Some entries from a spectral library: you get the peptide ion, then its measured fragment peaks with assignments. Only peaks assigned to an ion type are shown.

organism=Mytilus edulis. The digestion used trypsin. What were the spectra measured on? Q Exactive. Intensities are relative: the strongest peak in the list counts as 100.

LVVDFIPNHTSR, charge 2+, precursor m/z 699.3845
110.071	5	immonium H
120.081	18	immonium F
175.119	3	y1
185.165	38	a2
213.159	31	b2
215.102	4	internal-VD
263.102	4	internal-DF
314.171	5	internal-VVD
356.180	7	y6(2+)
362.170	15	internal-VDF
376.186	7	internal-DFI
427.255	5	b4
461.239	3	internal-VVDF
475.255	8	internal-VDFI
500.258	4	y4
546.329	3	a5
574.321	3	b5
593.304	3	y10(2+)
597.276	3	y5-NH3
614.299	3	y5
693.341	4	y6-H2O
694.327	8	y6-NH3
711.352	100	y6
824.435	16	y7
971.504	23	y8
1086.530	27	y9
1168.578	3	y10-NH3
1185.598	31	y10
How sure: highly likely, 90%

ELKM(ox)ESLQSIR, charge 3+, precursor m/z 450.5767
101.071	12	immonium Q
102.055	25	a1
158.092	12	y1-NH3
173.128	24	internal-SL-CO
175.119	70	y1
189.087	23	internal-ES-CO
201.123	17	internal-SL
215.139	19	a2
217.081	17	internal-ES
288.202	12	y2
353.219	16	b3-H2O
375.234	68	y3
485.280	17	y4-H2O
486.267	43	y4-NH3
503.293	100	y4
616.376	29	y5
716.322	13	b6-H2O
How sure: almost certain, 99%

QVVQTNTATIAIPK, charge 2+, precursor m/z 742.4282
129.102	57	y1-H2O
130.086	21	y1-NH3
147.112	37	y1
200.139	81	a2
210.124	17	b2-H2O
216.097	10	internal-TN
228.133	61	b2
244.165	100	y2
357.251	9	y3
570.324	7	y11-H2O(2+)
713.453	7	y7
925.465	12	b9-H2O
1029.584	9	y10
1109.582	22	b11-H2O
1157.639	9	y11
How sure: almost certain, 99%

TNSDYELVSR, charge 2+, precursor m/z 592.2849
84.045	31	immonium E-H2O
86.097	100	immonium L/I
102.055	21	immonium E
136.075	79	immonium Y
158.092	14	y1-NH3
175.119	52	y1
199.070	21	b2-NH3
216.097	48	b2
262.151	23	y2
361.219	30	y3
474.303	46	y4
603.343	47	y5
766.406	75	y6
881.439	34	y7
968.468	97	y8
How sure: almost certain, 99%